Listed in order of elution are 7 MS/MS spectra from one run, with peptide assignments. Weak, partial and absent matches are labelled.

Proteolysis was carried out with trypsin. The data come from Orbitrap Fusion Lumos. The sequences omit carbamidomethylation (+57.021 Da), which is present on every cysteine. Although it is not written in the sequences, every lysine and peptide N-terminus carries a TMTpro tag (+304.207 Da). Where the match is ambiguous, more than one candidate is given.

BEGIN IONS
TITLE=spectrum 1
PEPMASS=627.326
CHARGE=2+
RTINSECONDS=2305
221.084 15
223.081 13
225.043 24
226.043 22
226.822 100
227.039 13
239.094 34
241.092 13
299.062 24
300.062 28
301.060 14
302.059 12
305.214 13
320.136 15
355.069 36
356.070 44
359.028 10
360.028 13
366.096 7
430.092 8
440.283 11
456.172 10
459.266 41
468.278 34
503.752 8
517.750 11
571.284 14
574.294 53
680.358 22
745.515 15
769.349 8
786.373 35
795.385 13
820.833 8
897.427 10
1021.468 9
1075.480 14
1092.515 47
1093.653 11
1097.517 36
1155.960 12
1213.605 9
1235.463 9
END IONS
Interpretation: YPN[+0.9840]DQVGR
Posterior probability: 40%
Ion assignments: whole tag at 305.214, a1 at 440.283, internal PN[+0.9840]DQ at 456.172, y4 at 459.266, b1 at 468.278, y5 at 574.294, b3 at 680.358, y7-NH3 at 769.349, y7 at 786.373, b4 at 795.385

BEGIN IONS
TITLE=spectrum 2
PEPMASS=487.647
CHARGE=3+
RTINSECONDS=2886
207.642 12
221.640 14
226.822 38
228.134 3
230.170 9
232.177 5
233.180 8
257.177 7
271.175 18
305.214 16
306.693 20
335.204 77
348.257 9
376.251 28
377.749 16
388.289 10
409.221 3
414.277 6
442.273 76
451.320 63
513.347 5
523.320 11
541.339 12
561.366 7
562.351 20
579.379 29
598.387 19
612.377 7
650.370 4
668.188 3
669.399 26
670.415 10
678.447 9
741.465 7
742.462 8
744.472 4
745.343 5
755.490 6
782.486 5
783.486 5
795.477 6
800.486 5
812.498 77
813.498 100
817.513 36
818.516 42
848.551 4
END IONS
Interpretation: HVAGLVQK via the M+1 peak
Posterior probability: 99%
Ion assignments: b1^2 at 221.640, internal VQ at 228.134, b2^2 at 271.175, whole tag at 305.214, b3^2 at 306.693, b4^2 at 335.204, a1 at 414.277, b1 at 442.273, y1 at 451.320, a2 at 513.347, b2 at 541.339, y2-H2O at 561.366, y2-NH3 at 562.351, y2 at 579.379, b3 at 612.377, b4 at 669.399, y3 at 678.447, b5 at 782.486, b5 M+1 at 783.486, y5 at 848.551

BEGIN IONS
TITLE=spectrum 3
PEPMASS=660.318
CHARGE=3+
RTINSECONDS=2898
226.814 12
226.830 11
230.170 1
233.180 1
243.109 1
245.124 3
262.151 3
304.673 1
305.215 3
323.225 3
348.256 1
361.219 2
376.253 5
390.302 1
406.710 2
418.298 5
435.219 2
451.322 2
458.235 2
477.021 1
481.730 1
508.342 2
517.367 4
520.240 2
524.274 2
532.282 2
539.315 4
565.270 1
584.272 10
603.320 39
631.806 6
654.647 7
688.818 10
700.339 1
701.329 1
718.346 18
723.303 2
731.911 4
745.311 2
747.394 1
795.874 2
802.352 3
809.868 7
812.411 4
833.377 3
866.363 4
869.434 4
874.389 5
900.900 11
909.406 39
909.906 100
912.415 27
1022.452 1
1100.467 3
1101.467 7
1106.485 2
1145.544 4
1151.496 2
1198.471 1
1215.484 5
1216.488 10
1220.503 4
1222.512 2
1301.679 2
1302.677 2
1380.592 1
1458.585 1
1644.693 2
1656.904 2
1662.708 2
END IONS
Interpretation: AYSGEGAIADDAGNVSR plus a sodium ion in place of a proton (+21.982 Da), site not determined
Posterior probability: 90%
Ion assignments: internal AGN at 243.109, y2-NH3 at 245.124, y2 at 262.151, whole tag at 305.215, a1 at 348.256, y3 at 361.219, b1 at 376.253, y4-NH3 at 458.235, y10^2 at 520.240, y5 at 532.282, b2 at 539.315, y12^2 at 584.272, y6 at 603.320, parent-NH3^3 at 654.647, y7-H2O at 700.339, y7 at 718.346, y16^2 at 802.352, b5 at 812.411, b6 at 869.434, y10-NH3 at 1022.452

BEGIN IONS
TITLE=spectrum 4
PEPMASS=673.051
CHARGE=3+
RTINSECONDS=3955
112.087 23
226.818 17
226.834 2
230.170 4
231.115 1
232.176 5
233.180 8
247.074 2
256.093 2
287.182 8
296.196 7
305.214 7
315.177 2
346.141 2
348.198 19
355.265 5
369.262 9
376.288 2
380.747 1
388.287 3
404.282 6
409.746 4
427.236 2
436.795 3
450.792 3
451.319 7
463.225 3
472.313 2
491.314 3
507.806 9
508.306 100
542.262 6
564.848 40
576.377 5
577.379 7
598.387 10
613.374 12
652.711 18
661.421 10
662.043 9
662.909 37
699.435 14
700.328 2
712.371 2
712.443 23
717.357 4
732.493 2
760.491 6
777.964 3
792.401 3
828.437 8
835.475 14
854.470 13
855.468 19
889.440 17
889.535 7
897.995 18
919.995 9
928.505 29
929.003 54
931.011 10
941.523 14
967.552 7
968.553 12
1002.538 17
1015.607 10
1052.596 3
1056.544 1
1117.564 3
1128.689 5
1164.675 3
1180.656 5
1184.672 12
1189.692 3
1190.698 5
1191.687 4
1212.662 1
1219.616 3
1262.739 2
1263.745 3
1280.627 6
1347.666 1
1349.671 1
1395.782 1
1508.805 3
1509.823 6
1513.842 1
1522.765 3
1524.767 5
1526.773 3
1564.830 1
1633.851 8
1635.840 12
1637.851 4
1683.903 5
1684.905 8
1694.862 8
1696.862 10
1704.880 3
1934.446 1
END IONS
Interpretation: VSLGVEYQHTFK via the M+1 peak
Posterior probability: 90%
Ion assignments: whole tag at 305.214, a1 at 376.288, b1 at 404.282, y4-H2O^2 at 409.746, y1 at 451.319, b2 at 491.314, y2 at 598.387, b4 at 661.421, y3 at 699.435, a5 at 732.493, b5 at 760.491, b6 at 889.535, b7 at 1052.596, b8 at 1180.656, y10-NH3 at 1508.805

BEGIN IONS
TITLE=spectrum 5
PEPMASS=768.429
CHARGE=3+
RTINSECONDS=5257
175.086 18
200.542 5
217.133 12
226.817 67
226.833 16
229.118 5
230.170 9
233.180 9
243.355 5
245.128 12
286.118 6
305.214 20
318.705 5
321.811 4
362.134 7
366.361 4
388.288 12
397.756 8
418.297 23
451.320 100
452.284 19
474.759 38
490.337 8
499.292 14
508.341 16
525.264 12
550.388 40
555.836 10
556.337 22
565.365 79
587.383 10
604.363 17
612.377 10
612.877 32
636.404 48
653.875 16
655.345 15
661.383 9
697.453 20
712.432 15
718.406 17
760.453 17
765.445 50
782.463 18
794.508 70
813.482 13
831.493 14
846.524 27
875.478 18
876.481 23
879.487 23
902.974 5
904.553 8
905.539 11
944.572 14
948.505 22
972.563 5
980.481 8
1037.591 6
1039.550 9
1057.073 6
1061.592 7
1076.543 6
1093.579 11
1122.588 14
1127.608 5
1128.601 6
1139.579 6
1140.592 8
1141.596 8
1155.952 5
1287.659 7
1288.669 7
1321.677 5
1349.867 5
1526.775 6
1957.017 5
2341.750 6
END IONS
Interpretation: FLAENCLLDQPFVK via the M+1 peak
Posterior probability: 99%
Ion assignments: whole tag at 305.214, y4^2 at 397.756, y1 at 451.320, b1 at 452.284, y2 at 550.388, b2 at 565.365, b3 at 636.404, y3 at 697.453, b4 at 765.445, y4 at 794.508, b5 at 879.487, y5-NH3 at 905.539, y6 at 1037.591

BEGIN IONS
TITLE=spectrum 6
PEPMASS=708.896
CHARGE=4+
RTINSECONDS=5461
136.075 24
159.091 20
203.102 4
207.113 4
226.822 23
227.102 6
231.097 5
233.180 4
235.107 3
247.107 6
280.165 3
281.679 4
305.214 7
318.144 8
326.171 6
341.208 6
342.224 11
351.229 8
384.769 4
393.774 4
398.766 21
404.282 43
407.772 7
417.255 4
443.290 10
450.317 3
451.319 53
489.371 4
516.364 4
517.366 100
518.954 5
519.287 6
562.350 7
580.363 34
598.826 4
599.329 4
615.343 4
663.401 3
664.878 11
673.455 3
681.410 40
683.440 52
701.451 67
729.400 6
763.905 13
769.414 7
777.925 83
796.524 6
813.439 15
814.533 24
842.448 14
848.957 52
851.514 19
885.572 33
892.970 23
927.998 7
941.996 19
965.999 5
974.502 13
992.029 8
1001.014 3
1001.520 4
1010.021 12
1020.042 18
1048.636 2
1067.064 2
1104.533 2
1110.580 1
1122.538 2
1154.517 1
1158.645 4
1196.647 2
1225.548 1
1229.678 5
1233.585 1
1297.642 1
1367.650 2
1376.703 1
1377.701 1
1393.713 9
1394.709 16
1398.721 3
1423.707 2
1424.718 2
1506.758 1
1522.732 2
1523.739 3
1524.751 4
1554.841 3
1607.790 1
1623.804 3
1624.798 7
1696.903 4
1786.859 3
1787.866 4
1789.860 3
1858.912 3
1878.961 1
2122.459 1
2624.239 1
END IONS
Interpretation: not identified

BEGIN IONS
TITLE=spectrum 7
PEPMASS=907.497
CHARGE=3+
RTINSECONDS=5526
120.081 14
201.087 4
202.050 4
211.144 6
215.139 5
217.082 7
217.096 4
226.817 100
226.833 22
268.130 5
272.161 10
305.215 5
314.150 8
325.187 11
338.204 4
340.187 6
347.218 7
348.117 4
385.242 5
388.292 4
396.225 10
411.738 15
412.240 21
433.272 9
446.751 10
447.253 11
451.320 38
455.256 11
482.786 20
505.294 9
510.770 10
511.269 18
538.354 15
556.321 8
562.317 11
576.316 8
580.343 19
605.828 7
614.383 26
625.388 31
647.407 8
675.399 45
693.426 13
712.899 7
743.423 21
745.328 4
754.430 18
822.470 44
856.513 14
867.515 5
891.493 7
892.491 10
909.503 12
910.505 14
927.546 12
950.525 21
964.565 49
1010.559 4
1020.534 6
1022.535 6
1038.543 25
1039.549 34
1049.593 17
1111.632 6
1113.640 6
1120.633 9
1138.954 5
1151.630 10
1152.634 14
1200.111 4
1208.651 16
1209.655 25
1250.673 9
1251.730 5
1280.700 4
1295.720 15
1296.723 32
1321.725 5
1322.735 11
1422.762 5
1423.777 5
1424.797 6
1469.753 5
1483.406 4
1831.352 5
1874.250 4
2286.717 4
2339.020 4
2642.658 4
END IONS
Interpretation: AEGLFSELGLTPSFPLESSK via the M+3 peak
Posterior probability: 90%
Ion assignments: immonium F at 120.081, internal GLT at 272.161, whole tag at 305.215, internal PLE at 340.187, internal LGLT at 385.242, y1 at 451.320, y6^2 at 482.786, b2 at 505.294, y2 at 538.354, y7^2 at 556.321, b3 at 562.317, y3 at 625.388, a4 at 647.407, b4 at 675.399, y4 at 754.430, b5 at 822.470, y5 at 867.515, b6-H2O at 891.493, b6-H2O M+1 at 892.491, b6 at 909.503, b6 M+1 at 910.505, y6 at 964.565, b7-H2O at 1020.534, b7 at 1038.543, b7 M+1 at 1039.549, y7 at 1111.632, b8 at 1151.630, b8 M+1 at 1152.634, b9 at 1208.651, b9 M+1 at 1209.655, y9 at 1295.720, y9 M+1 at 1296.723, b10 at 1321.725, b10 M+1 at 1322.735